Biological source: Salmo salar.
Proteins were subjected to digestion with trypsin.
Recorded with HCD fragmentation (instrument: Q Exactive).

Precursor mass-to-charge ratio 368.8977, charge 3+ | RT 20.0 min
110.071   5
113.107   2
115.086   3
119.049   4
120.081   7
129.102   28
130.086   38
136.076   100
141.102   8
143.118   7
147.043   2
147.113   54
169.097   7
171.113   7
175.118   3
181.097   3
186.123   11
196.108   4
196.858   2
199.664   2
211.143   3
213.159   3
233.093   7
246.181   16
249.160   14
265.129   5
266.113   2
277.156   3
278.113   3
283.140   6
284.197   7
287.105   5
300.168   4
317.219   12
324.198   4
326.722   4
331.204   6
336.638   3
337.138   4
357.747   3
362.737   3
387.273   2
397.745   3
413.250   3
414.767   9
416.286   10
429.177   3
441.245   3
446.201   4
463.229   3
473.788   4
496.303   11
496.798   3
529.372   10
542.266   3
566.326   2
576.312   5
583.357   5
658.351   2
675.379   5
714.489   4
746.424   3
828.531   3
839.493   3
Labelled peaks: 147.113 y1 +K, 246.181 y2 +V, 317.219 y3 +A, 416.286 y4 +V, 529.372 y5 +L, 714.489 y6 +K(cam), 357.747 y6^2+, 828.531 y7 +N, 414.767 y7^2+, 496.303 y8^2+ +Y, 331.204 y8^3+, 277.156 b2 +IY, 576.312 b4 +NK(cam), 129.102 y1-H2O, 130.086 y1-NH3, 249.160 a2, 143.118 internal VA-CO, 171.113 internal VA, 213.159 internal LV, 278.113 internal YN, 284.197 internal LVA, 300.168 internal NK(cam), 413.250 internal NK(cam)L, 463.229 internal YNK(cam), 136.076 Imm-Y
First choice: IYNK(cam)LVAVK
Certainty: 0.90
Other possibilities: n/a
Elemental formula: C52H89N13O13; Monoisotopic mass: 1103.6703 Da; Explained intensity: 70%; Neutral mass: 1103.671 Da